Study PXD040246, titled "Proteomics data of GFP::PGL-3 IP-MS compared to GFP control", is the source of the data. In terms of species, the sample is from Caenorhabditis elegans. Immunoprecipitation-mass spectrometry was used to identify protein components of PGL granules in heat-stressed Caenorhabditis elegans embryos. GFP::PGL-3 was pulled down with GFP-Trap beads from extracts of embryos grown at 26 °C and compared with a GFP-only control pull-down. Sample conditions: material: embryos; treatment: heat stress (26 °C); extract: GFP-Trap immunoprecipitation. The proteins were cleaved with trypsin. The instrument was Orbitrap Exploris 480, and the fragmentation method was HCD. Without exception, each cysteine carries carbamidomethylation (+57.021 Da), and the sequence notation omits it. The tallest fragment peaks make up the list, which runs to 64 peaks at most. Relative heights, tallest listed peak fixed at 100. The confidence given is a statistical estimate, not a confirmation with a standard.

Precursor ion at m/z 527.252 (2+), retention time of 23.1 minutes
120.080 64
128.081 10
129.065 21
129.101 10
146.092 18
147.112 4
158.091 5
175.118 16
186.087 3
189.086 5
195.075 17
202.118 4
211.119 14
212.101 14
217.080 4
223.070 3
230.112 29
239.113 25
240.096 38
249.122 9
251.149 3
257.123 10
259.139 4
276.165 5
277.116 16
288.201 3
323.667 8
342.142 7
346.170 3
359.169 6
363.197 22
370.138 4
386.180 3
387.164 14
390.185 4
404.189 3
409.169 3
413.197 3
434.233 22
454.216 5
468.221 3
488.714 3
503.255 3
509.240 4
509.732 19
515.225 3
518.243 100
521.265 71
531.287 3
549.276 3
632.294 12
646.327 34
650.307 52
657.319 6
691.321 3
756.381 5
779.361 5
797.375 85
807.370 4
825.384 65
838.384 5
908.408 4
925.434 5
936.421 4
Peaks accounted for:
175.118	y1 +R
276.165	y2 +T
363.197	y3 +S
434.233	y4 +A
521.265	y5 +S
650.307	y6 +E
797.375	y7 +F
925.434	y8 +Q
257.123	b2 +QQ
404.189	b3 +F
158.091	y1-NH3
259.139	y2-NH3
346.170	y3-NH3
503.255	y5-H2O
632.294	y6-H2O
779.361	y7-H2O
390.185	y7-H2O^2
908.408	y8-NH3
454.216	y8-H2O^2
239.113	b2-H2O
240.096	b2-NH3
386.180	b3-H2O
387.164	b3-NH3
515.225	b4-H2O
518.243	parent-H2O^2
189.086	ST internal
217.080	ES internal
249.122	FE-CO internal
277.116	FE internal
120.080	imm(F)
Sequence: QQFESASTR (99%)
Molecular formula: C43H68N14O17; Matched intensity: 64%; Bonds covered: 8 of 8; Organism: Caenorhabditis elegans; Measured neutral mass: 1052.489 Da; Specificity: one end was not made by the enzyme